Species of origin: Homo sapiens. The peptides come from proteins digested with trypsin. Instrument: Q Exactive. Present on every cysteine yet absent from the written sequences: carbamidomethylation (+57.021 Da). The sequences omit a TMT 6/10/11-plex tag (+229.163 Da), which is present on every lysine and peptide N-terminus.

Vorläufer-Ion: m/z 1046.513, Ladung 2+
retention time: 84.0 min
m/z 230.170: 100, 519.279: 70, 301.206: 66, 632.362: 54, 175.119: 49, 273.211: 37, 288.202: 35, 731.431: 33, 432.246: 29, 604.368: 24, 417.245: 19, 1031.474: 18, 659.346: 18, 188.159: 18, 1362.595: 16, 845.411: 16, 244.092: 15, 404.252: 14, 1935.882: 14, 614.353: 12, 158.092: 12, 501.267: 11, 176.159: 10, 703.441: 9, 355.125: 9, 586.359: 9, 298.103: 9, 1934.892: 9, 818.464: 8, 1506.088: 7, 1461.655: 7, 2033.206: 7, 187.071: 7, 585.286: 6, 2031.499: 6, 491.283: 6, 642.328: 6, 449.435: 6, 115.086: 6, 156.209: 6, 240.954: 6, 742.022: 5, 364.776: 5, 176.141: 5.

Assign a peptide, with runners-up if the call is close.
- AMSLVSNEGEGEQNEIR [0.99]

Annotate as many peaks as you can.
* 158.092 = y1-NH3
* 175.119 = y1
* 187.071 = int. EG
* 230.170 = tag ion
* 244.092 = int. NE
* 273.211 = a1
* 288.202 = y2
* 301.206 = b1
* 404.252 = a2
* 417.245 = y3
* 432.246 = b2
* 491.283 = a3
* 501.267 = b3-H2O
* 519.279 = b3
* 604.368 = a4
* 614.353 = b4-H2O
* 632.362 = b4
* 659.346 = y5
* 703.441 = a5
* 731.431 = b5
* 818.464 = b6
* 845.411 = y7
* 1031.474 = y9

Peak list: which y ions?
y1, y2, y3, y5, y7 and y9.